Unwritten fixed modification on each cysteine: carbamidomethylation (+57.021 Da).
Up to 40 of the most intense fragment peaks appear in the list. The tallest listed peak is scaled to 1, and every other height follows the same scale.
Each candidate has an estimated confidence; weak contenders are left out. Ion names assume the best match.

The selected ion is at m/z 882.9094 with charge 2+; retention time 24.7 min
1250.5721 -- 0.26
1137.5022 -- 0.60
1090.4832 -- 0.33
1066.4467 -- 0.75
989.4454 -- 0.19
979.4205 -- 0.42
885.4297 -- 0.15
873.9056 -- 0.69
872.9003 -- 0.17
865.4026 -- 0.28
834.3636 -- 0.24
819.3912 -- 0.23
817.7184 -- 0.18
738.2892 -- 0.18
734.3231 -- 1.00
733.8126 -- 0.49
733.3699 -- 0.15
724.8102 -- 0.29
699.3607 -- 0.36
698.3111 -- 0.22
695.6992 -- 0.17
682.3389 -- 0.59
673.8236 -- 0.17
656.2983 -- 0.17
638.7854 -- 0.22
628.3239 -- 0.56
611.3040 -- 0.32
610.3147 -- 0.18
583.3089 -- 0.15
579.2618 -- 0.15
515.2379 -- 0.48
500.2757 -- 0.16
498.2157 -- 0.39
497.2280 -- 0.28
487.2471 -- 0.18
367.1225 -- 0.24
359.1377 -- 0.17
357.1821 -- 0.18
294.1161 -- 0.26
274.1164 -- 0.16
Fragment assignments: 819.3912 y7, 979.4205 y8 +C, 1066.4467 y9 +S, 1137.5022 y10 +A, 1250.5721 y11 +I, 682.3389 y12 2+ +L, 515.2379 b5, 628.3239 b6 +I, 699.3607 b7 +A, 673.8236 y12-NH3 2+, 497.2280 b5-H2O, 498.2157 b5-NH3, 610.3147 b6-H2O, 611.3040 b6-NH3, 487.2471 a5, 873.9056 prec-H2O 2+
Likeliest peptide: QDGTLIASCSNDQTVR (highly likely)
Mods: only the fixed ones
Formula: C69H117N23O29S
Precursor mass error: -3.7 ppm
Matched intensity: 52%
Protein: Platelet-activating factor acetylhydrolase IB subunit beta (PAFAH1B1, P43034)
Taxon: Homo sapiens
Precursor neutral mass: 1763.804 Da
Specificity: one end was not made by the enzyme
Order taken from the database: Q1-T4, S10-R16

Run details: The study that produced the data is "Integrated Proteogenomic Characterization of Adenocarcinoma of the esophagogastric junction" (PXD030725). The sample was prepared from Homo sapiens. Recorded for this sample: material: esophagogastric junction tissue. Peptides were produced with trypsin as the protease. The peptides were measured on autoflex.